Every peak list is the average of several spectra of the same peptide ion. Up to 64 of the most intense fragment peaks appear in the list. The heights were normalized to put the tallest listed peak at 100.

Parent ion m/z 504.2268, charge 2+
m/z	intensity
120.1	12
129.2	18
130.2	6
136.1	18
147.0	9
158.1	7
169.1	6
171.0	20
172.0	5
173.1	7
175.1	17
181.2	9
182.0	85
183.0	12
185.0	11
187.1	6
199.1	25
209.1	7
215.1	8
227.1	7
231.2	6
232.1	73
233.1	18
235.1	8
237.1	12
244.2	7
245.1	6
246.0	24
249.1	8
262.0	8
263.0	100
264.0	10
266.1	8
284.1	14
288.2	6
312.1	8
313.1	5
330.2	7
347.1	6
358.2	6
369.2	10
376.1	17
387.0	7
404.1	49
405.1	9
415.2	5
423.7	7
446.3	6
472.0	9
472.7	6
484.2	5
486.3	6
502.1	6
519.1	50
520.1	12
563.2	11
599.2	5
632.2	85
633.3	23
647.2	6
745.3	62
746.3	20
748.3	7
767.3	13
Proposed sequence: DM[+15.9949]ILDGDGR, 0.99
Modified residues: oxidation on M2; Chemical formula: C39H66N12O17S; Calculated mass: 1006.4390 Da; Intensity explained: 53%
Ions assigned: 158.1: y1-NH3, 175.1: y1, 215.1: y2-NH3, 232.1: y2, 235.1: a2, 263.0: b2, 347.1: y3, 358.2: b3-H2O, 376.1: b3, 387.0: y4-NH3, 404.1: y4, 405.1: y4 isotope, 502.1: y5-NH3, 519.1: y5, 520.1: y5 isotope, 632.2: y6, 633.3: y6 isotope, 745.3: y7, 746.3: y7 isotope, 748.3: a7

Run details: This sample is of Zea mays origin. Fragmentation = HCD. Fragment m/z values are accurate only to about 0.5.